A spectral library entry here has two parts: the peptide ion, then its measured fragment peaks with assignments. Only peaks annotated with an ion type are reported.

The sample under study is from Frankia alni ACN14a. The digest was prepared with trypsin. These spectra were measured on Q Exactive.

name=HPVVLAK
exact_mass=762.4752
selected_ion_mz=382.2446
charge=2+
Ion m/z	abundance	ion
70.066	18.5	P immonium
72.082	49.2	V immonium
84.082	43.7	K-NH3 immonium
86.097	36.6	L/I immonium
101.108	3.9	K immonium
110.072	100.0	H immonium
129.102	86.3	y1-H2O+
130.087	35.6	y1-NH3+
147.113	64.8	y1+
201.124	13.7	y2-NH3+
218.150	10.6	y2+
235.119	10.1	b2+
296.197	20.2	internal-PVV
313.715	11.9	y6++
316.178	9.0	b3-H2O+
331.234	8.1	y3+
373.243	3.6	p-H2O++
409.282	4.1	internal-PVVL
430.303	3.0	y4+
433.255	4.0	b4+
626.429	14.6	y6+
//
Confidence in the match: 99%

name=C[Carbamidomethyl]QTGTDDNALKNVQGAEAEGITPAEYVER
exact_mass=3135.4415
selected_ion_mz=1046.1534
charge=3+
Ion m/z	abundance	ion
228.135	4.5	internal-VQ
258.109	7.3	internal-GAE
272.071	8.3	b2-NH3+
289.096	41.8	b2+
329.145	5.0	internal-GAEA
386.166	4.6	internal-QGAE
390.144	15.1	b3+
432.215	6.8	y7++
482.740	5.5	y8++
566.291	14.9	y4+
695.329	9.2	y5+
766.374	5.1	y6+
863.427	100.0	y7+
945.335	5.9	b9-H2O+
946.327	5.7	b9-NH3+
963.349	7.0	b9+
964.476	78.5	y8+
1031.012	7.4	y19++
1058.421	7.2	b10-H2O+
1059.416	7.4	b10-NH3+
1076.437	7.4	b10+
1077.570	20.0	y9+
1134.580	84.1	y10+
1245.597	6.6	y11-H2O+
1263.621	45.4	y11+
1318.567	4.7	b12+
1334.662	40.2	y12+
1374.160	5.6	y26++
1400.616	4.9	b13-NH3+
1415.667	4.4	y27-H2O++
1417.637	14.5	b13+
1424.688	11.1	y27++
1463.700	21.5	y13+
1534.722	7.2	y14+
1545.686	6.0	b14+
1591.761	31.9	y15+
1702.800	6.3	y16-NH3+
1719.824	10.6	y16+
1818.885	4.4	y17+
//
Confidence in the match: 99%

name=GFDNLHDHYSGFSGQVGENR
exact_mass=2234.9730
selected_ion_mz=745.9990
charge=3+
Ion m/z	abundance	ion
159.077	6.7	internal-GE-CO
175.119	54.1	y1+
177.102	57.2	a2+
187.072	18.2	internal-GE
205.097	24.8	b2+
253.094	13.8	internal-HD
272.138	8.8	y2-NH3+
289.163	38.9	y2+
320.126	6.9	b3+
468.706	17.1	b8++
475.226	98.1	y4+
550.238	13.0	b9++
574.297	59.6	y5+
593.749	22.0	b10++
613.263	15.5	b11-H2O++
613.749	11.8	b11-NH3++
622.259	29.2	b11++
684.318	13.7	b6+
685.333	13.7	y6-NH3+
695.802	7.8	b12++
730.307	7.1	b13-H2O++
759.378	70.4	y7+
799.349	16.9	b7+
829.387	6.6	y8-NH3+
845.383	17.8	y15++
846.406	100.0	y8+
936.400	38.3	b8+
958.943	6.5	y17++
993.481	22.3	y9+
1016.443	26.2	y18++
1033.456	12.0	y10-NH3+
1050.500	49.9	y10+
1137.525	67.0	y11+
1300.611	20.7	y12+
1437.675	12.9	y13+
//
Confidence in the match: 99%